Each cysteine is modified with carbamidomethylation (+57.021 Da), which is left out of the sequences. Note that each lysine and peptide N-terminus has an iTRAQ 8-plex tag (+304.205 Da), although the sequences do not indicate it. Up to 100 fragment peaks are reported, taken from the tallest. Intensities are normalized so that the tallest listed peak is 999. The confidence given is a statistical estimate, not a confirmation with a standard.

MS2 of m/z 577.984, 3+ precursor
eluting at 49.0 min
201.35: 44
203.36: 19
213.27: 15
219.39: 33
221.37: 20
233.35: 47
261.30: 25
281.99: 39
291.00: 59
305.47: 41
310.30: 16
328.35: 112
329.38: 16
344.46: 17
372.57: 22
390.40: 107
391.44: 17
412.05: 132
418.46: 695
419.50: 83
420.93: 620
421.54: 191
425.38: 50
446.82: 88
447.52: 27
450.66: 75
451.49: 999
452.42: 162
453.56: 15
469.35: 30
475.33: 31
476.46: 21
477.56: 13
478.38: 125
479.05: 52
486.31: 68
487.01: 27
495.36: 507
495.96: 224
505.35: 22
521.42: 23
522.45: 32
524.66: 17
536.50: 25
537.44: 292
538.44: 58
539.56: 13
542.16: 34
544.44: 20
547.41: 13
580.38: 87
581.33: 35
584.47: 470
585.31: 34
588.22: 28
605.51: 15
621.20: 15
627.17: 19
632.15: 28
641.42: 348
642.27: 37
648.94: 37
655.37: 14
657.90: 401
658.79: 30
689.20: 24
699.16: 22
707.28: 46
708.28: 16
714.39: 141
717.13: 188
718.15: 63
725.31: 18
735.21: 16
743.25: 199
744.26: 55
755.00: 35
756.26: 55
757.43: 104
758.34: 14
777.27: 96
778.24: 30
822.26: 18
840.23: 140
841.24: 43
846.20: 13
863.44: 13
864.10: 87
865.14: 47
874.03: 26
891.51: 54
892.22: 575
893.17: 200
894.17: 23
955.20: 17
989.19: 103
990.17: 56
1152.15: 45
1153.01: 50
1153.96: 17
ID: LFPDDPYEK [99%]
Mods: only the fixed ones
Elemental formula: C67[13C]14H122N16[15N]2O23
Theoretical neutral mass: 1730.9341 Da
Matched intensity: 57%
Bonds covered: 7 of 8
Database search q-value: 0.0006
Matched peaks: 412.05 y4-17^2+ or y4-18^2+; 420.93 y4^2+; 446.82 b5^2+; 451.49 y1; 452.42 y1 M+1; 478.38 y5^2+; 495.36 b6^2+; 580.38 y2; 581.33 y2 M+1; 584.47 y7^2+; 641.42 b8^2+; 657.90 y8^2+; 743.25 y3; 744.26 y3 M+1; 777.27 b4; 778.24 b4 M+1; 840.23 y4; 841.24 y4 M+1; 892.22 b5; 893.17 b5 M+1; 989.19 b6; 990.17 b6 M+1

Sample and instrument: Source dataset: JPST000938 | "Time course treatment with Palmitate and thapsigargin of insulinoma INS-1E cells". The sample was obtained from Rattus rattus. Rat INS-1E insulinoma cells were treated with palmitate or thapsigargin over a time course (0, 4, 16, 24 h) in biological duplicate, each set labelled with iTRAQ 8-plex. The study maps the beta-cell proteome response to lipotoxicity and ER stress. Sample details: material: INS-1E insulinoma cells; strain: INS-1E. The peptides come from proteins digested with trypsin. MS2 spectra: CID, acquired on LTQ Orbitrap Velos. Fragment tolerance: 0.5 m/z.